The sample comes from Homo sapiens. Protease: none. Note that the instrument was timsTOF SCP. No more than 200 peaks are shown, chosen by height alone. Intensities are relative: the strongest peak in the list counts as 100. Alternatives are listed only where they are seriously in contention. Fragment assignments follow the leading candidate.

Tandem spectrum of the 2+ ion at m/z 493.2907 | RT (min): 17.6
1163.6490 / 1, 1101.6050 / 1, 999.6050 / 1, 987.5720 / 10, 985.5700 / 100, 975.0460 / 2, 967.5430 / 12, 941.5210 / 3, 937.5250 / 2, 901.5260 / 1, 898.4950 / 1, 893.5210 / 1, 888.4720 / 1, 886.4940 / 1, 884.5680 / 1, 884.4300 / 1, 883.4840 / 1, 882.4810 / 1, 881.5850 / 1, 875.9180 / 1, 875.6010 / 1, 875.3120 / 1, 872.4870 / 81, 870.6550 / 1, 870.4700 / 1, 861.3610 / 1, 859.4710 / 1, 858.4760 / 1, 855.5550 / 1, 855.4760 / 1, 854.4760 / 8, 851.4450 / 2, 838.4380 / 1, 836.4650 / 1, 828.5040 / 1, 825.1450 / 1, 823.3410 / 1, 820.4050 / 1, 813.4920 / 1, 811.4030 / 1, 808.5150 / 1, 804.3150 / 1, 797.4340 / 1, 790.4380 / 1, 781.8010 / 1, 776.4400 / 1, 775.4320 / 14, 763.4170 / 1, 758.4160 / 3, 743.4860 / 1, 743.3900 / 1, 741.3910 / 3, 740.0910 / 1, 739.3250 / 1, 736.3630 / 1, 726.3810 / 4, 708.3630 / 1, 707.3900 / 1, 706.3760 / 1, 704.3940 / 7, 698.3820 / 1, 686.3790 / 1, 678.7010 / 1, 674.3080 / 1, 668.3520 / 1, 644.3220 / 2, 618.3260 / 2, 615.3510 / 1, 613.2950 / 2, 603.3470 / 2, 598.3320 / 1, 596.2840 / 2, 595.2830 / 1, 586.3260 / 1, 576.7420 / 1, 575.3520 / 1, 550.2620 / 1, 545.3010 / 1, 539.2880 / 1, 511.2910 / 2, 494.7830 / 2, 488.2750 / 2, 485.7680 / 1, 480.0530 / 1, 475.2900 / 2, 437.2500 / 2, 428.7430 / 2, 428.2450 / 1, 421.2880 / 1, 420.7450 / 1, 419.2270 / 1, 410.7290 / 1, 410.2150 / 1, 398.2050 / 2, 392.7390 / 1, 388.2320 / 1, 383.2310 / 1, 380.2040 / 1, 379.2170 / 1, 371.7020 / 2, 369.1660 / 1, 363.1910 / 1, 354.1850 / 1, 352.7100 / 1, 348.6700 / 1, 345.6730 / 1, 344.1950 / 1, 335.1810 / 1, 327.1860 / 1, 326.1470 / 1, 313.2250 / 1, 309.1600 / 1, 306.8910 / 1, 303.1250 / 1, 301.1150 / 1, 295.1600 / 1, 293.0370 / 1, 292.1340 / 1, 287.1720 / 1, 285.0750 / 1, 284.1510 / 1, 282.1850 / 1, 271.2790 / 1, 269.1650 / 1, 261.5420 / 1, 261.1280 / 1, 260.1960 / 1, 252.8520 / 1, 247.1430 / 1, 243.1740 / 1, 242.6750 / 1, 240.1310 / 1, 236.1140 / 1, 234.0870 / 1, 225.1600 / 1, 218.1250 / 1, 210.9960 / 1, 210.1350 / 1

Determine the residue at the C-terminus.
L/I, leucine or isoleucine.

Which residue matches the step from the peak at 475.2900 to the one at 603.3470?
The gap comes to 128.0570. The residue that fits is glutamine (Q), residue mass 128.0586.

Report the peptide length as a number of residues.
Peptide length = 9 residues.

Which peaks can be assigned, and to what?
y2+: 260.1960
y4+: 475.2900
y5+: 603.3470
y6+: 704.3940
y7+: 775.4320
y8+: 872.4870
b3+: 282.1850
b4+: 383.2310
b5+: 511.2910
b7+: 726.3810
b8+: 854.4760
y2-NH3+: 243.1740
y5-NH3+: 586.3260
y6-H2O+: 686.3790
y7-NH3+: 758.4160
y7-H2O++: 379.2170
b7-H2O+: 708.3630
b8-H2O+: 836.4650
b8-NH3++: 419.2270
a7+: 698.3820
p+: 985.5700
internal-SQK: 344.1950
internal-PATQ: 398.2050
internal-PATQSQ: 613.2950
y7+ isotope: 776.4400
b8+ isotope: 855.4760

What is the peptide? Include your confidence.
IPATQSQKI
Probability correct: 99%

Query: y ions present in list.
y2, y4, y5, y6, y7 and y8.